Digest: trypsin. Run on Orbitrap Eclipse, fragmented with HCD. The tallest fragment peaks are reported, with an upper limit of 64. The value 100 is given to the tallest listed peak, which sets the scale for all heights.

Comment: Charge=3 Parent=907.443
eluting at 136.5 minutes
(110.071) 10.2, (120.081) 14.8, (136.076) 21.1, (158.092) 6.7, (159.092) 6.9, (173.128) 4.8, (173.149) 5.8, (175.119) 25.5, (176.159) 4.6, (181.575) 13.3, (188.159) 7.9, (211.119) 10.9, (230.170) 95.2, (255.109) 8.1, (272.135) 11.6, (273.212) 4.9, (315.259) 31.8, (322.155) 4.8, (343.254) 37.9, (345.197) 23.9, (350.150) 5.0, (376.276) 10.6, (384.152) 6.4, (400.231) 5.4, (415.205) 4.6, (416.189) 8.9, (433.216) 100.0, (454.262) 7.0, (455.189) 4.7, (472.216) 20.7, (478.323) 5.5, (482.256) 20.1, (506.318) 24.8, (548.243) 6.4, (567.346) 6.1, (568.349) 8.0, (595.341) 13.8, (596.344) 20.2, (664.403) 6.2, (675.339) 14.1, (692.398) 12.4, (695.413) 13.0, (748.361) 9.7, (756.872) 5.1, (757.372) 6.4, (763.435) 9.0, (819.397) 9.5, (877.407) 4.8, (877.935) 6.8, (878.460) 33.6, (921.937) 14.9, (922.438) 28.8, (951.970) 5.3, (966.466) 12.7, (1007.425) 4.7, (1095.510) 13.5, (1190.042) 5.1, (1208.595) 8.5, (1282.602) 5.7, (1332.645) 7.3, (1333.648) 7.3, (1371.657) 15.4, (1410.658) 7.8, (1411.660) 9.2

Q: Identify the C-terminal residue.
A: Arginine (R)

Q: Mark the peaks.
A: y1 175.119, y4 433.216, y5 548.243, y7 748.361, y8 819.397, y9 966.466, y10 1095.510, y11 1208.595, y12 1371.657, y16^2 921.937, b1 343.254, b2 506.318, b3 692.398, b4 763.435, b5 878.460, b9^2 675.339, b10^2 756.872, b12^2 877.935, y1-NH3 158.092, y2-NH3 272.135, y4-H2O 415.205, y4-NH3 416.189, y15-H2O^2 877.407, b9-NH3 1332.645, a1 315.259, a2 478.323, a3 664.403, int. YW-CO 322.155, int. YW 350.150, int. DARE 472.216, imm(F) 120.081, imm(Y) 136.076, imm(W) 159.092, tag ion 230.170, b10^2 13C 757.372, y16^2 13C 922.438, b9-NH3 13C 1333.648

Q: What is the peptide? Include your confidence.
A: {"[TMT6plex]-IYWADAREDYIEFASLDGSNR": "99%"}

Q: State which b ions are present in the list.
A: b1, b2, b3, b4, b5, b9, b10 and b12.

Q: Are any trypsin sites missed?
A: 1, located after R7.

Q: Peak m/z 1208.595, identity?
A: Ion y11 is the peak at m/z 1208.595: the last 11 residues (IEFASLDGSNR), charge 1+.